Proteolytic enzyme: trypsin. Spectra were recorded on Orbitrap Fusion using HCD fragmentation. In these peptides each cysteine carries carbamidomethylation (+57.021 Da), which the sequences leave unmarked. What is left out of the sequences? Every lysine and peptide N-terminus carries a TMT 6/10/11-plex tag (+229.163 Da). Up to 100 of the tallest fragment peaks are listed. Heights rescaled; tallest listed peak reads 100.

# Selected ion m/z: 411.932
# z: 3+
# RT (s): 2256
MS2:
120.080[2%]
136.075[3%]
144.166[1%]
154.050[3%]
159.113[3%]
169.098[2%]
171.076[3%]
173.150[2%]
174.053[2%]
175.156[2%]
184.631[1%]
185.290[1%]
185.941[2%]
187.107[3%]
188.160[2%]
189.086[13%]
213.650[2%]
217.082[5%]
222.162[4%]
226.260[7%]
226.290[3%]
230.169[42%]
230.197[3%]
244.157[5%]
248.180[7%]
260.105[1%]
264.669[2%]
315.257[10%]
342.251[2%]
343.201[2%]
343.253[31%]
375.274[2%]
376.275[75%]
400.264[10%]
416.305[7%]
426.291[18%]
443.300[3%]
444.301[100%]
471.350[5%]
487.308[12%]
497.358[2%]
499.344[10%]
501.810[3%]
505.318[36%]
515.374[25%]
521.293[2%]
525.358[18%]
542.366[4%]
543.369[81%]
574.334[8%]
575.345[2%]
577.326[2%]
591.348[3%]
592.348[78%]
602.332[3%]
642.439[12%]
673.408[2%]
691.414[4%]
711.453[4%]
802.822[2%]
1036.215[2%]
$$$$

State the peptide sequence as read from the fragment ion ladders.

The 3+ precursor at m/z 411.932 corresponds to a neutral mass of 1232.774 Da.

y series | from C-terminus | start H2O + H+ (19.018):
y1 376.275: +357.257 = K(+229.16)
y2 505.318: +129.043 = E
y3 592.348: +87.030 = S
y4 691.414: +99.066 = V
How far from the last y ion to MH+? 542.37 = an unread stretch

b series read N-terminus first; origin at a proton (1.007):
b1 343.253: +342.246 = L/I with the terminal +229.16
b2 444.301: +101.048 = T
b3 543.369: +99.068 = V
b4 642.439: +99.070 = V
Last b ion to MH+ minus water: 573.33 = an unread stretch

ITVVSEK matches; calculated mass 1232.775 Da. Telling L from I takes more than these masses.

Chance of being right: 0.99
Peak annotations: {"VS-CO internal": 159.113, "VS-H2O internal": 169.098, "VS internal": 187.107, "SE-CO internal": 189.086, "SE internal": 217.082, "tag ion": 230.169, "y2-H2O^2": 244.157, "a1": 315.257, "b1": 343.253, "y1": 376.275, "a2": 416.305, "b2-H2O": 426.291, "b2": 444.301, "y2-H2O": 487.308, "y2": 505.318, "a3": 515.374, "b3-H2O": 525.358, "b3": 543.369, "y3-H2O": 574.334, "y3": 592.348, "b4": 642.439, "y4-H2O": 673.408, "y4": 691.414, "b5-H2O": 711.453}